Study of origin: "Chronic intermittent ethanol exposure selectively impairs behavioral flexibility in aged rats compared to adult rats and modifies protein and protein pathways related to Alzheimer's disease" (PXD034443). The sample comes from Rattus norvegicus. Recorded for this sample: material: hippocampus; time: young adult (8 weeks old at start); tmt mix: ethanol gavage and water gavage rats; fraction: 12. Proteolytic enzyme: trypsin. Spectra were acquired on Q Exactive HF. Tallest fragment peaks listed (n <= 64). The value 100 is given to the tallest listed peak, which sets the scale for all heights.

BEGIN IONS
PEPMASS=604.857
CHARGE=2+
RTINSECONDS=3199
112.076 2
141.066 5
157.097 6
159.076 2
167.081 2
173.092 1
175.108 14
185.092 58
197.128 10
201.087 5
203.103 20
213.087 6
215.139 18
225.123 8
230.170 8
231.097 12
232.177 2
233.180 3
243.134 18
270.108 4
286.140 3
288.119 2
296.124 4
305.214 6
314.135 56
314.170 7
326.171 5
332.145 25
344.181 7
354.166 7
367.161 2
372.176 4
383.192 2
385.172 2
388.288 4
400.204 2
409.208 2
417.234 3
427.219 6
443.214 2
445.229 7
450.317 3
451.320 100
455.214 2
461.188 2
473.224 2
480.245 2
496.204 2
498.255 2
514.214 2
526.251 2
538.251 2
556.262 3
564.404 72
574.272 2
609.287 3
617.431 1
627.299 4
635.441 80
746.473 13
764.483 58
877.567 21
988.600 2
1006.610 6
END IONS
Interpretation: TTELEALK(+304.21)
Match probability: 99%
Formula: C47[13C]7H94N10[15N]2O18 | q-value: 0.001 | Protein: Neurofilament heavy polypeptide (Nefh, P16884) | Neutral mass: 1207.699 Da | Residues the ladder does not order: none
Peak annotations: 451.320 is y(1), 635.441 is y(3), 564.404 is y(2), 185.092 is b(2)-H2O, 764.483 is y(4), 314.135 is b(3)-H2O, 332.145 is b(3), 877.567 is y(5), 203.103 is b(2), 215.139 is int EL-CO, 243.134 is int EL, 175.108 is a(2), 746.473 is y(4)-H2O, 231.097 is int TE, 225.123 is int EL-H2O, 354.166 is int ELE-H2O, 314.170 is int LEA, 445.229 is b(4), 344.181 is int TEL, 305.214 is tag ion, 213.087 is int TE-H2O, 1006.610 is y(6), 427.219 is b(4)-H2O, 201.087 is int EA, 326.171 is int TEL-H2O, 372.176 is int ELE, 627.299 is b(6)-H2O, 556.262 is b(5)-H2O, 417.234 is a(4), 988.600 is y(6)-H2O, 574.272 is b(5), 443.214 is int ELEA, 473.224 is int TELE, 173.092 is int EA-CO, 617.431 is y(3)-H2O